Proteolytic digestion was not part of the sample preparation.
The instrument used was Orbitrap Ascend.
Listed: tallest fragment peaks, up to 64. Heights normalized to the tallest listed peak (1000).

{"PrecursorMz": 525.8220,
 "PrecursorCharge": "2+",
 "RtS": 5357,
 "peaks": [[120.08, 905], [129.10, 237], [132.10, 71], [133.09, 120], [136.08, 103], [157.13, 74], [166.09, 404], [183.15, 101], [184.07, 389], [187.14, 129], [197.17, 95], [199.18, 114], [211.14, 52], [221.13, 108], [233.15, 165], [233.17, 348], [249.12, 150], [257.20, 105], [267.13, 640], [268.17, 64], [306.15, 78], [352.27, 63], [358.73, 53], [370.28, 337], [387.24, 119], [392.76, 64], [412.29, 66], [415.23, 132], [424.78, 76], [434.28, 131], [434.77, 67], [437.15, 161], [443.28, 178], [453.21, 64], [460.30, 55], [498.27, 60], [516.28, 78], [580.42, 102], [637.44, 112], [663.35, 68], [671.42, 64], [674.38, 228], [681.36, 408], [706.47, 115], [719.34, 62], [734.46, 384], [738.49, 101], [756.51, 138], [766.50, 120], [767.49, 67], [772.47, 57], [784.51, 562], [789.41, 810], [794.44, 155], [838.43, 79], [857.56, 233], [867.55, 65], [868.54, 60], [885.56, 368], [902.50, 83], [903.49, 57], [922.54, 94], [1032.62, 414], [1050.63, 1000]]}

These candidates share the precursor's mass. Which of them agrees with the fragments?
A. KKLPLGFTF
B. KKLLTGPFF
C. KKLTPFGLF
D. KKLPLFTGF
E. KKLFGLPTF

A. Number of matched b and y ions: 13 for A, 9 for B, 9 for C, 9 for D and 11 for E.

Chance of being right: 99%
Peak annotations:
166.09 y1
267.13 y2
681.36 y6
794.44 y7
922.54 y8
257.20 b2
370.28 b3
580.42 b5
637.44 b6
784.51 b7
392.76 b7(2+)
885.56 b8
443.28 b8(2+)
249.12 y2-18
453.21 y4-18
663.35 y6-18
352.27 b3-18
766.50 b7-18
767.49 b7-17
867.55 b8-18
868.54 b8-17
434.28 b8-18(2+)
434.77 b8-17(2+)
756.51 a7
857.56 a8
1050.63 prec
183.15 internal-LP-28
211.14 internal-LP
268.17 internal-PLG
306.15 internal-GFT
415.23 internal-PLGF
516.28 internal-PLGFT
120.08 Imm-F